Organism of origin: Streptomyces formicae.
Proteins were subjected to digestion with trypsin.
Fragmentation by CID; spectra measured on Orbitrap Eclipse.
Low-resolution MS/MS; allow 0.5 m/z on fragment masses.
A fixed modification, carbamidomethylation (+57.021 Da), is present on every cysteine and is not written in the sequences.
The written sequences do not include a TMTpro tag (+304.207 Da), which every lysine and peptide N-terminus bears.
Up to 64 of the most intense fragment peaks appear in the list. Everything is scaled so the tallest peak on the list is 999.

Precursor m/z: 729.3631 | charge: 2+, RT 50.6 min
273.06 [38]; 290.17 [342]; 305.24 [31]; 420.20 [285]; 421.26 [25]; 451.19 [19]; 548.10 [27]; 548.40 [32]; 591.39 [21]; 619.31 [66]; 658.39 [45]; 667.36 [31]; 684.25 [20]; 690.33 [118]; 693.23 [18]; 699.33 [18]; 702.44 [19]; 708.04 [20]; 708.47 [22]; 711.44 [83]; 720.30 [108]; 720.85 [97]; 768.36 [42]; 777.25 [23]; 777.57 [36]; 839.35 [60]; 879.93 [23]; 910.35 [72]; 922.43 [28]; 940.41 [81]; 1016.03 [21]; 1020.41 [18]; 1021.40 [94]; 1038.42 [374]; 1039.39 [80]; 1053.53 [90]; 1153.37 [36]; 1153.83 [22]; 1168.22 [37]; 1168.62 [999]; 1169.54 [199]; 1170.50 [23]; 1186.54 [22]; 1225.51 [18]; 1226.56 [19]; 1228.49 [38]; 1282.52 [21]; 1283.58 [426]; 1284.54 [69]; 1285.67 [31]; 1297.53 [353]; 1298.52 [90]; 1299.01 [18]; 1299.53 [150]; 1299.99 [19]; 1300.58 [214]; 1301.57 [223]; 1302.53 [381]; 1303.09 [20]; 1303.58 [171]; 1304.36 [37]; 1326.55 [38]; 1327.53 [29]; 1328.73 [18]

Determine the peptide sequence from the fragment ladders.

Given a precursor m/z of 729.3631 and a charge of 2+, the neutral mass equals 1456.712 Da.

y series, read from the C-terminus, starting from water plus a proton (19.018):
y2 290.17: +271.15 = tentatively D + R, order unknown
y? 768.36: +478.19 = a stretch that the mass alone does not identify
y? 839.35: +70.99 = A
y? 910.35: +71.00 = A
y? 1038.42: +128.07 = Q
What remains between the final y ion and the whole peptide (MH+)? 419.30 = D with the terminal +304.21

b ladder, read from the N-terminal end, beginning with a proton (1.007):
b1 420.20: +419.19 = D with the terminal +304.21
b2 548.40: +128.20 = Q
b3 619.31: +70.91 = A
b4 690.33: +71.02 = A
b5 777.25: +86.92 = S
b6 940.41: +163.16 = Y
b7 1053.53: +113.12 = L/I
b8 1168.62: +115.09 = D
b9 1283.58: +114.96 = D
Final b -> MH+ less water: 156.13 = R

It matches DQAASYLDDR, which is 1456.712 Da by calculation. Telling L from I takes more than these masses.

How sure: very high, 99%
Assignments: 290.17 (y2), 768.36 (y6), 839.35 (y7), 910.35 (y8), 1038.42 (y9), 420.20 (b1), 548.40 (b2), 619.31 (b3), 690.33 (b4), 777.25 (b5), 940.41 (b6), 1053.53 (b7), 1168.62 (b8), 1283.58 (b9), 273.06 (y2-NH3), 1020.41 (y9-H2O), 1021.40 (y9-NH3), 922.43 (b6-H2O), 591.39 (a3), 720.30 (precursor-H2O 2+), 421.26 (b1 M+1), 1039.39 (y9 M+1), 1169.54 (b8 M+1), 1284.54 (b9 M+1)